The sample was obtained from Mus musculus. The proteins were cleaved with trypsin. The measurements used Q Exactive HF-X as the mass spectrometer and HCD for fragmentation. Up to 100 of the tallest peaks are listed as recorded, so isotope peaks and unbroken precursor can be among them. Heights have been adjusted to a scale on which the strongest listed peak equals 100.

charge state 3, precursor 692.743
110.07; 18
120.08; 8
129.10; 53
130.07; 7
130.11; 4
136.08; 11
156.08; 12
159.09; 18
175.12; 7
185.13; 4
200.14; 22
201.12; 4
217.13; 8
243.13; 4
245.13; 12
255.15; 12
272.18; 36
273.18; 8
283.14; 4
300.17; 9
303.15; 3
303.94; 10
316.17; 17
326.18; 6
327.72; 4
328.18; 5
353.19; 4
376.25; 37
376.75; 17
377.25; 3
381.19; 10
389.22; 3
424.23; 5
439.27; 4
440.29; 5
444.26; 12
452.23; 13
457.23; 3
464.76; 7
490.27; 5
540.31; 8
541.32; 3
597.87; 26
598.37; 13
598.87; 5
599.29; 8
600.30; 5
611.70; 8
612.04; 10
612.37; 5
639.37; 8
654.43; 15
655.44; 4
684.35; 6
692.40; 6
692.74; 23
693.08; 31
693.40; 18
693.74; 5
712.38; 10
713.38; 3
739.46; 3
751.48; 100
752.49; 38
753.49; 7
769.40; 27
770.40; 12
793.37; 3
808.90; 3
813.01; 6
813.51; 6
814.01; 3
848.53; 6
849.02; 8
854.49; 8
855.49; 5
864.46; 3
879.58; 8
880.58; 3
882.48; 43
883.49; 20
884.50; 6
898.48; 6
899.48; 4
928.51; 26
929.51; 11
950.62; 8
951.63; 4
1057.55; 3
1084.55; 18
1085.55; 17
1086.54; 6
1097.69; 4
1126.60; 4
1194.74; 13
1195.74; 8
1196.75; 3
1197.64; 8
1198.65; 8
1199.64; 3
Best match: SGVHAFLGIPFAKPPVGLLR - 99%
Mods: none
Elemental formula: C100H158N26O22
Theoretical neutral mass: 2075.2044 Da
Share of listed intensity explained: 66%
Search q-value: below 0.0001
From protein: Pyrethroid hydrolase Ces2a (Ces2a, Q8QZR3)
Taxon: Mus musculus
Order taken from the database: S1-V3, P15-L19
Labelled peaks: 175.12: y1, 654.43: y6, 327.72: y6 2+, 751.48: y7, 376.25: y7 2+, 879.58: y8, 440.29: y8 2+, 950.62: y9, 1097.69: y10, 1194.74: y11, 597.87: y11 2+, 739.46: y14 2+, 813.01: y15 2+, 848.53: y16 2+, 611.70: y17 3+, 381.19: b4, 452.23: b5, 599.29: b6, 712.38: b7, 769.40: b8, 882.48: b9, 490.27: b10 2+, 1126.60: b11, 1197.64: b12, 864.46: b9-H2O, 353.19: a4, 424.23: a5, 854.49: a9, 692.74: p 3+, 200.14: int(AK), 217.13: int(PF-CO), 245.13: int(PF), 316.17: int(PFA), 389.22: int(AFLG), 444.26: int(PFAK), 541.32: int(PFAKP), 110.07: imm(H), 120.08: imm(F), 376.75: y7 2+ M+1, 377.25: y7 2+ M+2, 598.37: y11 2+ M+1, 598.87: y11 2+ M+2, 600.30: b6 M+1, 612.04: y17 3+ M+1, 612.37: y17 3+ M+2, 655.44: y6 M+1, 693.08: p 3+ M+1, 713.38: b7 M+1, 752.49: y7 M+1, 753.49: y7 M+2, 770.40: b8 M+1, 813.51: y15 2+ M+1, 814.01: y15 2+ M+2, 849.02: y16 2+ M+1, 855.49: a9 M+1, 880.58: y8 M+1, 883.49: b9 M+1, 1195.74: y11 M+1, 1196.75: y11 M+2, 1198.65: b12 M+1, 1199.64: b12 M+2
Looks chimeric with: WLGEMQVTLGLH (2+, m/z 692.36): 156.08: y1, 300.17: b2, 326.18: y3, 439.27: y4, 540.31: y5, 898.48: y8, 1084.55: y10